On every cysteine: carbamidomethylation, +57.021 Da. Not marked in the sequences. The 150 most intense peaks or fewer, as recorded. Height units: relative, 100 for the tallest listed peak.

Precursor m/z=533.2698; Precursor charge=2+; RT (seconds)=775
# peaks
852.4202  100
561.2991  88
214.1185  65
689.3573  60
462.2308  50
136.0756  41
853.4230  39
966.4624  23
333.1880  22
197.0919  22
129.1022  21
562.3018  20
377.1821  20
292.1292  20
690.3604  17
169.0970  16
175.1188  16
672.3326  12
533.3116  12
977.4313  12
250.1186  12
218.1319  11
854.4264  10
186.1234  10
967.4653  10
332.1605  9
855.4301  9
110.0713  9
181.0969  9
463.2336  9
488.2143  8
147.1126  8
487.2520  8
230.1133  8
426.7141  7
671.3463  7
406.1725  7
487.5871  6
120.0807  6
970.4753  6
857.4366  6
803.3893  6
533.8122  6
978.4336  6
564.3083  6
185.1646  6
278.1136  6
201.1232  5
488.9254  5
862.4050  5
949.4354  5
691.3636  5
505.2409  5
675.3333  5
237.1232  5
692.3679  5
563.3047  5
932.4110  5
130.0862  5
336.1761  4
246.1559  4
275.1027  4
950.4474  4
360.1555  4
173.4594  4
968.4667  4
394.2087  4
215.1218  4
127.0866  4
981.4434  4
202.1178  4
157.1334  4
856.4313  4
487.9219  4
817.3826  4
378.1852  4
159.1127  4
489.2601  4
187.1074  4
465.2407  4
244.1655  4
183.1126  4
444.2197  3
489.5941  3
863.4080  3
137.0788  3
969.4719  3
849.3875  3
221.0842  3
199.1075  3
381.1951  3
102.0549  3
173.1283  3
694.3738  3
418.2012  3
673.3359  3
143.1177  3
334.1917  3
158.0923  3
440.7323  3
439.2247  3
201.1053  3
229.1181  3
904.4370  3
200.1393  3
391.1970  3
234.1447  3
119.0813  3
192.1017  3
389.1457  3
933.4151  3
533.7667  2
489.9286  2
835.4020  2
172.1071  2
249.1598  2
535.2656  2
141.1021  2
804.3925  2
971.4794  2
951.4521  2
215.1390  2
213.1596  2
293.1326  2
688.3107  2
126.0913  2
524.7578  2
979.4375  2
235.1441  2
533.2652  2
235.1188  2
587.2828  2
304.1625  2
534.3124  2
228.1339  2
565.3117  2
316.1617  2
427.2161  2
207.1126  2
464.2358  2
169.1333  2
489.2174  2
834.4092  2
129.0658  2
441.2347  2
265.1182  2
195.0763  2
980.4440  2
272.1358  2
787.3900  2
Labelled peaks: y1 +R 175.1188, y2 +A 246.1559, y3 +S 333.1880, y4 +E 462.2308, y5 +V 561.2991, y6 +Q 689.3573, y7 +Y 852.4202, y7(2+) 426.7141, y8 +N 966.4624, b2 +VN 214.1185, b3 +Y 377.1821, b4 +Q 505.2409, y1-NH3 158.0923, y3-NH3 316.1617, y4-H2O 444.2197, y6-H2O 671.3463, y6-NH3 672.3326, y6-H2O(2+) 336.1761, y7-H2O 834.4092, y7-NH3 835.4020, y7-NH3(2+) 418.2012, y8-NH3 949.4354, b2-NH3 197.0919, b3-NH3 360.1555, b4-NH3 488.2143, b5-NH3 587.2828, a2 186.1234, parent-NH3(2+) 524.7578, int(QV-CO) 200.1393, int(VE-CO) 201.1232, int(QV) 228.1339, int(VE) 229.1181, int(NY-CO) 250.1186, int(NY) 278.1136, int(YQ) 292.1292, int(YQV) 391.1970, int(NYQ) 406.1725, Imm-E 102.0549, Imm-Y 136.0756, Imm-Y iso1 137.0788, b2 iso1 215.1218, int(YQ) iso1 293.1326, y3 iso1 334.1917, b3 iso1 378.1852, y7(2+) iso1 427.2161, y4 iso1 463.2336, y4 iso2 464.2358, b4-NH3 iso1 489.2174, y5 iso1 562.3018, y5 iso2 563.3047, y6-NH3 iso1 673.3359, y6 iso1 690.3604, y6 iso2 691.3636, y7 iso1 853.4230, y7 iso2 854.4264, y7 iso3 855.4301, y8 iso1 967.4653, y8 iso2 968.4667, y8 iso3 969.4719
Candidate peptides:
- VNYQVESAR (confidence 99%)
Elemental formula: C45H72N14O16
Calculated mass: 1064.5251 Da
Mass error: -0.0 ppm
Intensity explained: 67%
Bonds covered: 8 of 8
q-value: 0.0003
Order taken from the database: none

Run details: Mouse cecal microbial communities were incubated anaerobically in diluted medium with inulin, either unlabeled or uniformly 13C-labeled, to trace substrate assimilation into proteins by proteomic stable isotope probing. Samples were taken over a 24-hour time course (0–24 h) with biological replicates and analysed by label-free metaproteomics. The sample was digested using trypsin. Mass spectrometer: Orbitrap Fusion. Fragmentation method: HCD.